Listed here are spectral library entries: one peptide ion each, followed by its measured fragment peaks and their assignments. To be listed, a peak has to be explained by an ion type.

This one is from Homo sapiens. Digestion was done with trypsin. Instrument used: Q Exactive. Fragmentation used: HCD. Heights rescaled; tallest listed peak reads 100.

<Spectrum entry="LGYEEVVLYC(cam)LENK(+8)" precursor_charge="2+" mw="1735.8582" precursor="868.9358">
<x>102.055 133.043 136.076 137.116 143.118 155.127 171.113 185.165 193.097 201.124 213.159 215.139 221.092 229.118 241.082 243.133 246.127 252.143 259.092 265.118 269.169 274.123 293.113 324.101 328.184 334.176 340.151 350.135 358.160 380.203 398.213 403.163 422.155 435.222 437.185 463.218 479.175 511.298 592.258 671.325 691.332 790.392 834.389 947.471 1046.540 1145.603 1274.644 1403.679</x>
<height>6 5 100 13 7 7 7 4 11 7 4 4 11 9 4 6 4 4 11 7 18 6 16 7 5 10 5 10 11 9 8 9 10 4 10 5 8 10 6 16 5 4 23 26 22 9 8 4</height>
<ann>"immonium E" "immonium C(cam)" "immonium Y" "y1-H2O+" "a2+" "y1+" "b2+" "internal VL-CO" "internal GY-CO" "internal EV-CO" "internal VL" "internal LE-CO" "internal GY" "internal EV" "internal EE-H2O" "internal LE" "internal C(cam)L-CO" "y2-NH3+" "internal EE" "internal YE-CO" "y2+" "internal C(cam)L" "internal YE" "internal YC(cam)" "internal EVV" "b3+" "internal EEV-H2O" "internal GYE" "internal EEV" "y3-H2O+" "y3+" "internal C(cam)LE" "internal YEE" "a4+" "internal LYC(cam)" "b4+" "internal GYEE" "y4+" "b5+" "y5+" "b6+" "b7+" "y6+" "y7+" "y8+" "y9+" "y10+" "y11+"</ann>
</Spectrum>
Confidence: 0.99

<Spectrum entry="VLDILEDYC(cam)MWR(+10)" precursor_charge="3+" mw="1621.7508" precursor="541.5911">
<x>102.055 104.053 133.043 136.076 159.092 185.127 185.165 199.180 201.123 213.159 215.139 227.066 227.175 229.118 243.133 245.076 264.083 290.132 292.077 318.125 328.186 331.641 342.202 358.160 371.206 413.275 441.271 455.285 471.245 502.246 554.352 645.248 662.276 798.424 825.339 940.364 1069.409 1182.482</x>
<height>16 10 23 100 12 32 33 5 31 20 6 5 6 18 8 4 4 4 5 3 48 4 19 9 30 12 15 5 5 46 4 2 54 3 17 16 8 4</height>
<ann>"immonium E" "immonium M" "immonium C(cam)" "immonium Y" "immonium W" "y1+" "a2+" "internal IL-CO" "internal LD-CO" "b2+" "internal LE-CO" "internal ED-H2O" "internal IL" "internal LD" "internal LE" "internal ED" "internal C(cam)M-CO" "internal MW-CO" "internal C(cam)M" "internal MW" "b3+" "y4++" "internal LDI" "internal LED" "y2+" "a4+" "b4+" "internal LDIL" "internal DILE" "y3+" "b5+" "y4-NH3+" "y4+" "b7+" "y5+" "y6+" "y7+" "y8+"</ann>
</Spectrum>
Confidence: 0.99

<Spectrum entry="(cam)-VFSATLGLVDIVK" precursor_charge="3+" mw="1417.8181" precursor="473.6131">
<x>120.081 129.102 130.086 143.118 147.112 157.097 171.112 185.165 197.128 201.122 213.159 215.103 215.138 228.170 229.117 235.106 246.181 270.181 276.170 304.165 328.186 359.264 373.188 385.207 391.200 444.223 462.232 470.299 545.270 563.282 573.361 686.447 743.465</x>
<height>80 100 12 40 27 4 20 12 13 25 5 5 3 4 10 5 26 5 63 32 33 9 20 20 16 27 5 5 24 5 42 10 29</height>
<ann>"immonium F" "a1+" "y1-NH3+" "internal LG-CO" "y1+" "b1+" "internal LG" "internal LV-CO" "internal TL-H2O" "internal DI-CO" "internal LV" "internal VD" "internal TL" "y2-H2O+" "internal DI" "internal FS" "y2+" "internal GLV" "a2+" "b2+" "internal LVD" "y3+" "b3-H2O+" "internal GLVD" "b3+" "b4-H2O+" "b4+" "y9-H2O++" "b5-H2O+" "b5+" "y5+" "y6+" "y7+"</ann>
</Spectrum>
Confidence: 0.90